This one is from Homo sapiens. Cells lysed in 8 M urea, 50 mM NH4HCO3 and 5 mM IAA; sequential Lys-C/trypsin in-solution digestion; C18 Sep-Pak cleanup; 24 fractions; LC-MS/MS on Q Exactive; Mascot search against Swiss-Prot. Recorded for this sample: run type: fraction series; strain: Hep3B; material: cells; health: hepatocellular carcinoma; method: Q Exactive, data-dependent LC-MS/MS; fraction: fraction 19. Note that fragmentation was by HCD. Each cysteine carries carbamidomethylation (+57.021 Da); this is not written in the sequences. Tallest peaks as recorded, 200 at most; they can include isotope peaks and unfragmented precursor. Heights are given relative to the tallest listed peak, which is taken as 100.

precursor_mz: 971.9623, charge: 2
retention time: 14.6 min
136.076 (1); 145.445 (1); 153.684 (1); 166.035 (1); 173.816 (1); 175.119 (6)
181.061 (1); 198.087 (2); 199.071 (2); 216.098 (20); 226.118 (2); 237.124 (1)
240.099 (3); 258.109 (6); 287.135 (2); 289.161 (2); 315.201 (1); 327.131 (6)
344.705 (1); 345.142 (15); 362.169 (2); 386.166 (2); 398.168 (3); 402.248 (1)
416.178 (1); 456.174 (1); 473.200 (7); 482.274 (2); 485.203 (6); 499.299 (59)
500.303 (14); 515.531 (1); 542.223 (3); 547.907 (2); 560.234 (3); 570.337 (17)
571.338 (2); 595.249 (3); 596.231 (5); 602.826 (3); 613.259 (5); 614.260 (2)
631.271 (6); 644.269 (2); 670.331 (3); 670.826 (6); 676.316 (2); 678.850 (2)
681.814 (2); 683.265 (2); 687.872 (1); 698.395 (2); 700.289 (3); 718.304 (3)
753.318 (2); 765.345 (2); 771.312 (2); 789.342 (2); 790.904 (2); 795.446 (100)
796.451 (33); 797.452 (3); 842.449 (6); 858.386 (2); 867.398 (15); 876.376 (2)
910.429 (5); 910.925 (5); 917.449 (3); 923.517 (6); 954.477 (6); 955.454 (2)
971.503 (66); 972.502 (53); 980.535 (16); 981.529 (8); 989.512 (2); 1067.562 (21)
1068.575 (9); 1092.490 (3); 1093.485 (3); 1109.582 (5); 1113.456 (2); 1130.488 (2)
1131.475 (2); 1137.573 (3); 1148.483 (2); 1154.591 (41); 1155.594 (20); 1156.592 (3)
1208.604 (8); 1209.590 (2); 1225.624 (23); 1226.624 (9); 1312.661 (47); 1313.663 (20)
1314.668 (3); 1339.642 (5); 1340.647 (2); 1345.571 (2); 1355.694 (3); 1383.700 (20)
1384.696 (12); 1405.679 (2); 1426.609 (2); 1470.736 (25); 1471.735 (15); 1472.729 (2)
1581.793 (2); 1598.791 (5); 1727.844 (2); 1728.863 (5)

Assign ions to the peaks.
795.446 is y7; 499.299 is y4; 1312.661 is y13; 1154.591 is y11; 796.451 is y7 isotope; 1470.736 is y15; 1225.624 is y12; 1067.562 is y10; 216.098 is b2; 1155.594 is y11 isotope; 1313.663 is y13 isotope; 1383.700 is y14; 570.337 is y5; 980.535 is y9; 345.142 is b3; 1471.735 is y15 isotope; 500.303 is y4 isotope; 1384.696 is y14 isotope; 1068.575 is y10 isotope; 1226.624 is y12 isotope; 1208.604 is y12-NH3; 981.529 is y9 isotope; 473.200 is b4; 631.271 is b6; 175.119 is y1; 327.131 is b3-H2O; 923.517 is y8; 258.109 is internal QE; 613.259 is b6-H2O; 1598.791 is y16; 542.223 is b5-H2O; 718.304 is b7; 797.452 is y7 2nd isotope; 1156.592 is y11 2nd isotope; 560.234 is b5; 240.099 is internal QE-H2O; 1137.573 is y11-NH3; 1314.668 is y13 2nd isotope; 700.289 is b7-H2O; 1727.844 is y17; 1472.729 is y15 2nd isotope; 1426.609 is b15-H2O; 289.161 is y2; 1148.483 is b12; 790.904 is y16-H2O²⁺; 698.395 is y6; 199.071 is b2-NH3; 1130.488 is b12-H2O; 614.260 is b6-H2O isotope; 876.376 is b9; 386.166 is internal QEQ; 571.338 is y5 isotope; 789.342 is b8; 287.135 is internal QSA; 198.087 is b2-H2O; 482.274 is y4-NH3; 226.118 is internal QP; 456.174 is b4-NH3; 416.178 is internal EQSA; 402.248 is y3

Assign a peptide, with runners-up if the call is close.
SQEQSASASSGQPQAPLNR
Match probability: 0.99
Close rivals: nothing close

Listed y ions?
y1, y2, y3, y4, y5, y6, y7, y8, y9, y10, y11, y12, y13, y14, y15, y16 and y17.